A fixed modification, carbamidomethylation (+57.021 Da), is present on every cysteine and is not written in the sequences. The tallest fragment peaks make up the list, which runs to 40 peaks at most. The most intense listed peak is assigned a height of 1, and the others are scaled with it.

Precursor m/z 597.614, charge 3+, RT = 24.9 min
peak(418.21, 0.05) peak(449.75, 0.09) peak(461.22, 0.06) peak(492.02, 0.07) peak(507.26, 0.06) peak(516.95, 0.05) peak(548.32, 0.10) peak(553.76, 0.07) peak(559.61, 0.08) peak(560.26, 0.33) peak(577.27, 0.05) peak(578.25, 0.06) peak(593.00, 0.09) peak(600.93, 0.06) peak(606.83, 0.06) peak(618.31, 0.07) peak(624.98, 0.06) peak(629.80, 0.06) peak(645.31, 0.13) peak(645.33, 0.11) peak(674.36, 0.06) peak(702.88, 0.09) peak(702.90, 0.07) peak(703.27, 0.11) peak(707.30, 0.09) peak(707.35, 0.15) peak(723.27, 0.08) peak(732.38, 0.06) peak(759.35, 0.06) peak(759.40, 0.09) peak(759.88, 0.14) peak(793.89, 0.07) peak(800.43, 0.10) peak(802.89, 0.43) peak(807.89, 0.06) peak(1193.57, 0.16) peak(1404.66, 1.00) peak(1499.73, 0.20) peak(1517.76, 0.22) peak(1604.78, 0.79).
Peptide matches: {"DASIDFEDVNHSKDAK": "90%"}
Mods: none; Formula: C75H115N21O30; Matched intensity: 54%; Backbone bonds with an ion: 7 of 15; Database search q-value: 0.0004; Order taken from the database: D1-A2, F6-E7, V9-H11, S12-K16
Interpreted peaks: 1404.66 = y12, 1604.78 = y14, 802.89 = y14++, 1517.76 = y13, 1499.73 = y13-H2O, 645.31 = y11++, 548.32 = y5, 449.75 = y8++, 793.89 = y14-H2O++, 507.26 = y9++

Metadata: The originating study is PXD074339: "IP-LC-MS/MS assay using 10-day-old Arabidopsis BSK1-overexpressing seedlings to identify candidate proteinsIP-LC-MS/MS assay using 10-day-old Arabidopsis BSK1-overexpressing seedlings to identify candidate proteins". This sample is of Arabidopsis thaliana origin. Conditions of this sample: material: seedlings; time: 10 days; extract: anti-GFP immunoprecipitation. Peptides were generated by digestion with trypsin. Fragmentation was carried out by CID, with timsTOF Pro as the instrument.